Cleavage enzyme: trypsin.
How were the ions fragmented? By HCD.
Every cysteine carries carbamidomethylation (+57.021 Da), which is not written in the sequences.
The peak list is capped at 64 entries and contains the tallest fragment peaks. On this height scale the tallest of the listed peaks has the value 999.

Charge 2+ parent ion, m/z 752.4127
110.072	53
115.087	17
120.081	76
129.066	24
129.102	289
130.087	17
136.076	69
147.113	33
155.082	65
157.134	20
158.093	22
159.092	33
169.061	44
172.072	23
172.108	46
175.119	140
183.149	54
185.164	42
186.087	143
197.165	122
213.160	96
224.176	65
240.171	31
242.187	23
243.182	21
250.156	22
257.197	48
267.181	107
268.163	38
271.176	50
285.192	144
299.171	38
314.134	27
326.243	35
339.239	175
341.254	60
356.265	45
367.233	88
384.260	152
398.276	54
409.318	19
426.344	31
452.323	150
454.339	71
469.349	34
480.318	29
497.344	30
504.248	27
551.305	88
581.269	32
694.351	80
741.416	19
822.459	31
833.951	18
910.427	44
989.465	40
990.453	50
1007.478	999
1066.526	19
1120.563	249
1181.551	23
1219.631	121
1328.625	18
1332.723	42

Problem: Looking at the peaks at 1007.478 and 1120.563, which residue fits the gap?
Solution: For a gap of 113.085, the match is leucine or isoleucine (L/I), with residue mass 113.084.

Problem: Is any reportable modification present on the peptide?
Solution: Yes, record carbamylation on the N-terminus.

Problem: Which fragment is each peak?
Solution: y_1 +R = 175.119, y_5 = 581.269, y_6 +L = 694.351, y_8 +SE = 910.427, y_9 +P = 1007.478, y_9^2+ = 504.248, y_10 +I = 1120.563, y_11 +V = 1219.631, y_12 +L = 1332.723, b_1 +(carb)-K = 172.108, b_2 +L = 285.192, b_3 +V = 384.260, b_4 +I = 497.344, y_1-17 = 158.093, y_9-18 = 989.465, y_9-17 = 990.453, b_2-18 = 267.181, b_2-17 = 268.163, b_3-17 = 367.233, b_4-17 = 480.318, a_2 = 257.197, a_3 = 356.265, a_4 = 469.349, int LV-28 = 185.164, int LV = 213.160, int PSE = 314.134, int LVI = 326.243, imm(Y) = 136.076

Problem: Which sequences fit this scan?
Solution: (carb)-KLVIPSELGYGER
Confidence: 99%

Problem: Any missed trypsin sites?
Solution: The chain stayed uncut after K1, which makes 1.

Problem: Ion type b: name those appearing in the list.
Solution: b1, b2, b3 and b4.

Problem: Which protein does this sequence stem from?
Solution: Peptidyl-prolyl cis-trans isomerase FKBP2 (FKBP2, P26885), residues 103 to 115.